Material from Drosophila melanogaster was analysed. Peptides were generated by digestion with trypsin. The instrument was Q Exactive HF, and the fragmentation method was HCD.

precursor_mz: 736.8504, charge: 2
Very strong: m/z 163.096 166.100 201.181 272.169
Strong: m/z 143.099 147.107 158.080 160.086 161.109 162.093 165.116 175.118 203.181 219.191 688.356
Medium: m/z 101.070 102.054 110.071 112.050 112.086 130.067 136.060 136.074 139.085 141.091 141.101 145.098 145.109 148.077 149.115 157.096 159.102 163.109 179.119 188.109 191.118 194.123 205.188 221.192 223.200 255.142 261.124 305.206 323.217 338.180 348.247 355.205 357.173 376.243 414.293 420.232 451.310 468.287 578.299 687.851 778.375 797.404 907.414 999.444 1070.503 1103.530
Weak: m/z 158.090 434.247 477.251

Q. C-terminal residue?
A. R (arginine).

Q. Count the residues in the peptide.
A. The peptide has 10 residues.

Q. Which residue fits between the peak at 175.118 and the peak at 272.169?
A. The spacing of 97.051 matches proline (P), whose residue mass is 97.053.

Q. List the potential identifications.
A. [iTRAQ8plex]-ASDAEELT[Phospho]PR
How sure: confident, 99%

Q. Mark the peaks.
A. 175.12 y1 | 272.17 y2 | 376.24 b1 | 578.30 b3 | 778.38 b5 | 907.41 b6 | 158.09 y1-NH3 | 255.14 y2-NH3 | 355.21 y3-H3PO4 | 468.29 y4-H3PO4 | 797.40 y7-H3PO4 | 1103.53 b8-H3PO4 | 348.25 a1 | 687.85 prec-H3PO4++ | 102.05 Imm-E | 112.09 Imm-R-NH3 | 305.21 whole tag | 688.36 prec-H3PO4++ isotope

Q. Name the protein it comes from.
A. Titin (clone 1.14, B7Z0I8), residues 3129 to 3138; the same sequence is also encoded elsewhere (other genes: 1).

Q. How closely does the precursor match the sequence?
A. The expected m/z is 736.8504, making the error 0.0 ppm.